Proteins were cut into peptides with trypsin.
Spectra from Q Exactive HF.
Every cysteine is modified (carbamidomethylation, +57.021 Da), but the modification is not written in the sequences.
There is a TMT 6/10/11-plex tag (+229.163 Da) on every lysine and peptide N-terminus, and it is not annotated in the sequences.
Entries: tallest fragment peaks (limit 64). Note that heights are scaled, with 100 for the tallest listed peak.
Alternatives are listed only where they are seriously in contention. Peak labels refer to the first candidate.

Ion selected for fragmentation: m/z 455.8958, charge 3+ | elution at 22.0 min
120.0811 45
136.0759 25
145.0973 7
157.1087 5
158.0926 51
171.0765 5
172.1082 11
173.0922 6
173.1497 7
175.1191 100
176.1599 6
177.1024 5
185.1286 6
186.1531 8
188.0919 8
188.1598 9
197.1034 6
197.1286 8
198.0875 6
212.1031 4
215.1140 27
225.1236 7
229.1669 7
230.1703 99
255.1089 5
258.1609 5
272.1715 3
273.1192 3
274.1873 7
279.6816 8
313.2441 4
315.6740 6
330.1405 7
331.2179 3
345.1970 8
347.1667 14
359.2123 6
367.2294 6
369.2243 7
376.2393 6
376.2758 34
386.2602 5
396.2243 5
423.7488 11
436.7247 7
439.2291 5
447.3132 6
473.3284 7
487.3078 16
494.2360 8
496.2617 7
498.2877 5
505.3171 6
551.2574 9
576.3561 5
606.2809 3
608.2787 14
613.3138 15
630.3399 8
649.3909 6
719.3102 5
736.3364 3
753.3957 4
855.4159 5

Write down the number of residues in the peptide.
It has 10 residues.

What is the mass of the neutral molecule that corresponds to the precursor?
The expression (m/z − 1.00728) × 3 evaluates to 1364.666 Da.

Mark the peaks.
175.1191 [y1+] | 230.1703 [cleaved tag] | 158.0926 [y1-NH3+] | 120.0811 [immonium F] | 613.3138 [b3-NH3+] | 347.1667 [y3+] | 608.2787 [y6+] | 551.2574 [y5+] | 494.2360 [y4+] | 630.3399 [b3+] | 436.7247 [b6++] | 330.1405 [y3-NH3+] | 359.2123 [b1+] | 315.6740 [b3++] | 719.3102 [y7-NH3+] | 258.1609 [b2++] | 157.1087 [y1-H2O+] | 855.4159 [b6-NH3+] | 498.2877 [b2-NH3+] | 331.2179 [a1+] | 736.3364 [y7+] | 273.1192 [y2-NH3+]

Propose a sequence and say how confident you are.
ERDQGGFGDR (confident)

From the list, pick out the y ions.
y1, y3, y4, y5, y6 and y7.

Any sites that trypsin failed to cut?
1, located after R2.